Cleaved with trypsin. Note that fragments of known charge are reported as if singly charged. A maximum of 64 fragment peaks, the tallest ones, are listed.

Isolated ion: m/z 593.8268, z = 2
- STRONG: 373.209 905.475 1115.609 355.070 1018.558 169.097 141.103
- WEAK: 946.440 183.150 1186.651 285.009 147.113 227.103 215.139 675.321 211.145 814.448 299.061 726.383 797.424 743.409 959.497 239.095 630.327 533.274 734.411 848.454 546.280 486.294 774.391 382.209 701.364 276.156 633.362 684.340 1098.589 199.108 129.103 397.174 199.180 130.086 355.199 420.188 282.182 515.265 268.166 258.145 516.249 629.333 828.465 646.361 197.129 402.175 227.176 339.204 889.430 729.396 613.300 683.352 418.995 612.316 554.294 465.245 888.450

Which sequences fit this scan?
APLGNTFIPEK, probability 0.99

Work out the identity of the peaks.
y3+ 373.209, y8+ 905.475, y10+ 1115.609, y9+ 1018.558, b2+ 169.097, a2+ 141.103, PL-CO internal 183.150, precursor+ 1186.651, y1+ 147.113, PE internal 227.103, PL internal 211.145, b8+ 814.448, b8-NH3+ 797.424, PLGNTF internal 630.327, y6+ 734.411, y7+ 848.454, y4+ 486.294, PLGN internal 382.209, b7+ 701.364, y2+ 276.156, y5+ 633.362, b7-NH3+ 684.340, y10-NH3+ 1098.589, PE-CO internal 199.108, y1-H2O+ 129.103, y1-NH3+ 130.086, y3-H2O+ 355.199, GNTF internal 420.188, b3+ 282.182, PLG internal 268.166, y2-H2O+ 258.145, b4+ 339.204, b7-H2O+ 683.352, b6+ 554.294, y8-NH3+ 888.450

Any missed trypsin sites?
No, none.